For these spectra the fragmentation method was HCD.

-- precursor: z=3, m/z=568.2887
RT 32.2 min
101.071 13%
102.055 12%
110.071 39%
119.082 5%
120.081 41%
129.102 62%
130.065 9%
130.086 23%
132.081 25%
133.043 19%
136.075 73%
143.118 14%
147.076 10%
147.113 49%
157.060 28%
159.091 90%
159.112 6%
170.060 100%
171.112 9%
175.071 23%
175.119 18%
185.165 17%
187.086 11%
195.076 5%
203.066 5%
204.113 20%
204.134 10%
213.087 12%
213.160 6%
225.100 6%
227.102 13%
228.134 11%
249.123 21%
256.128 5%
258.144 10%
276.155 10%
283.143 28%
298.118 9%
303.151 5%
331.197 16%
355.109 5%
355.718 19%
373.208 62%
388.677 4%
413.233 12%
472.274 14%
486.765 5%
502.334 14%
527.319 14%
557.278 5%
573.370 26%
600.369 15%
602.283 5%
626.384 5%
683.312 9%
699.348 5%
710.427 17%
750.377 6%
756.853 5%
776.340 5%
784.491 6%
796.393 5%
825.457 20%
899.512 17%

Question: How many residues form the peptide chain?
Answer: It has 14 residues.

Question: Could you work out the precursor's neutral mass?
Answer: Subtract 1.00728 from the m/z and multiply the result by 3: 1701.844 Da.

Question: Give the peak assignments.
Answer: 101.071 is immonium Q; 102.055 is immonium E; 129.102 is y1-18; 130.086 is y1-17; 133.043 is immonium C(cam); 147.113 is y1; 159.091 is immonium W; 258.144 is y2-18; 276.155 is y2; 298.118 is b2-17; 373.208 is y3; 472.274 is y4; 600.369 is y5; 750.377 is y13-17^2; 784.491 is y7; 899.512 is y8

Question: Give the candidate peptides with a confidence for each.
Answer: WQETC[+57.0215]VDAIKVPEK (near certain)